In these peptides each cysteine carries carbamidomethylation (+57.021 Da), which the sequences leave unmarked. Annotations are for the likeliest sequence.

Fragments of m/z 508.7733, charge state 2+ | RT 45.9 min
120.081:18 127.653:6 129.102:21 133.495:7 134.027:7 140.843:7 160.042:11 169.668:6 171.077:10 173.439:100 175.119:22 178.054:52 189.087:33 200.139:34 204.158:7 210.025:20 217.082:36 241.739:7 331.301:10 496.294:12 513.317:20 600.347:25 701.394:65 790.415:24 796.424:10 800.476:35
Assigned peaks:
175.119: y1
513.317: y4
600.347: y5
701.394: y6
217.082: b2
189.087: a2
Top candidate: SEVTSPIQR
Match probability: 0.99
Chemical formula: C42H73N13O16; Monoisotopic mass: 1015.5298 Da; Error: +2.2 ppm; Cleavages seen: 5 of 8; Protein's organism: Mus musculus; Order not fixed by the main ion series: S1-E2, P6-Q8

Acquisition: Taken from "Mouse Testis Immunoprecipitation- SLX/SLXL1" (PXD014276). This sample is of Mus musculus origin. Sample details: material: testis lysate; treatment: SLX/SLXL1 antibody immunoprecipitation. Digestion: trypsin. Fragmentation = HCD.